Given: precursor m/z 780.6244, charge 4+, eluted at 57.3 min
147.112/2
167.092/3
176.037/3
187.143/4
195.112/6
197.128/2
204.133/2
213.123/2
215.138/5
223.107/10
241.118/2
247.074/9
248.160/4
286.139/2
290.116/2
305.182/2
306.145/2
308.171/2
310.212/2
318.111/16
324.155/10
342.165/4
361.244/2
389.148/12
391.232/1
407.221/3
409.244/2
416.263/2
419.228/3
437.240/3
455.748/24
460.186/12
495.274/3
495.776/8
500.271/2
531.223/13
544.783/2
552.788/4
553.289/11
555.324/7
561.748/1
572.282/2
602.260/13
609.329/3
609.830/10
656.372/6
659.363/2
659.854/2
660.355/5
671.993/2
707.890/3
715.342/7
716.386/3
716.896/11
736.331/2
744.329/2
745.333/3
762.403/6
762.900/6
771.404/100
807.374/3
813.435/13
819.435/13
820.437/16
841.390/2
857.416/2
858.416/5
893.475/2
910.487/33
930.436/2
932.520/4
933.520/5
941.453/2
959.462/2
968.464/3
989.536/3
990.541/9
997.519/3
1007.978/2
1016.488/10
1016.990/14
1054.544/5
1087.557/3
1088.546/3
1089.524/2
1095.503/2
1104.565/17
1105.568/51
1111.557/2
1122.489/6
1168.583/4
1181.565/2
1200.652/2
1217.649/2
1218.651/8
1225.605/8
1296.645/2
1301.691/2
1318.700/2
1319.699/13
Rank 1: (fo)-M(ox)AAAAAALSGAGTPPAGGGAGGGGAGGGGSPPGGWAVAR (fairly confident)
Elemental formula: C130H203N43O45S
Calculated mass: 3118.4639 Da
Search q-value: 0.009
Source protein: Forkhead box protein K2 (FOXK2, Q01167)
Position in protein: 1-39
Taxon: Homo sapiens
Fragment ions: y4 416.26, y6 +GW 659.36, y7 +G 716.39, y8 +P 813.44, y8^2+ 407.22, y9 +P 910.49, y9^2+ 455.75, y10 +S 997.52, y11 +G 1054.54, y12 +G 1111.56, y13 +G 1168.58, y14 +G 1225.61, y15 +A 1296.65, y26^2+ 1016.49, b1 +(fo)-M(ox) 176.04, b2 +A 247.07, b3 +A 318.11, b4 +A 389.15, b5 +A 460.19, b6 +A 531.22, b7 +A 602.26, b8 +L 715.34, b11 +SGA 930.44, y26-NH3^2+ 1007.98, b10-H2O 841.39, a3 290.12, y26^2+ isotope 1016.99

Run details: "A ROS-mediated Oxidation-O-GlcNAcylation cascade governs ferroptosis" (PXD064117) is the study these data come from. Taxon: Homo sapiens. Sample details: material: immunoprecipitated FOXK2 protein; extract: FOXK2 immunoprecipitation, S-Trap digest. The protease here was trypsin. The peptide ions were fragmented by HCD; the mass spectrometer was Orbitrap Fusion Lumos.